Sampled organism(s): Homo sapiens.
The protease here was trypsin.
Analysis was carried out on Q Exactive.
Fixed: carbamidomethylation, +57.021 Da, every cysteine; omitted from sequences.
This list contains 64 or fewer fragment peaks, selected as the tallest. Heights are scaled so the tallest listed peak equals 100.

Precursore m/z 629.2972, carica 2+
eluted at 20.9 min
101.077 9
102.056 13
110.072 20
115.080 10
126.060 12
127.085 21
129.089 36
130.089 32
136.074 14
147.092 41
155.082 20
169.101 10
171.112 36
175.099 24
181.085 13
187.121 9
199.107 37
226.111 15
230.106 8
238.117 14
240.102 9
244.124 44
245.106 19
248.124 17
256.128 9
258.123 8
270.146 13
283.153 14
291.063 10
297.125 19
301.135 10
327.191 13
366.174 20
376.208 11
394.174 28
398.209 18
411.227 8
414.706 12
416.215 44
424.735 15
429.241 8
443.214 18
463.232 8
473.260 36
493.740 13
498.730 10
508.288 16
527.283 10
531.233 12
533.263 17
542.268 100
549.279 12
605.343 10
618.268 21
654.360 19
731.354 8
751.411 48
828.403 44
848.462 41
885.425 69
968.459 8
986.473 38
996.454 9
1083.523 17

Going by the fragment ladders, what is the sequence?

The neutral mass calculated from the precursor m/z 629.2972 and charge 2+ is 1256.580 Da.

We read the y series from the C-terminus, starting from water plus a proton (19.018):
y? 531.233: +512.215 = unidentified residues
y? 618.268: +87.035 = S
y? 731.354: +113.086 = L/I
y? 828.403: +97.049 = P
y? 885.425: +57.022 = G
y? 986.473: +101.048 = T
y? 1083.523: +97.050 = P
Remainder from the last y ion to MH+: 174.06 = a gap consistent with S + S

From these steps alone: <gap 174.06>PTGPLS<gap 512.215>. L stands for leucine or isoleucine, which have the same mass.

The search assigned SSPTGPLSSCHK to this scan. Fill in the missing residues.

174.06 Da is SS, whose residues add up to 174.064.
512.215 Da is SC[Carbamidomethyl]HK, whose residues add up to 512.217.
Peptide mass: 1256.582 Da (calculated).

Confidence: near certain
Peaks accounted for:
531.233: y4
618.268: y5 +S
731.354: y6 +L
366.174: y6^2
828.403: y7 +P
414.706: y7^2
885.425: y8 +G
443.214: y8^2
986.473: y9 +T
493.740: y9^2
1083.523: y10 +P
542.268: y10^2
968.459: y9-18
533.263: y10-18^2
238.117: internal PTG-18
256.128: internal PTG
110.072: immonium H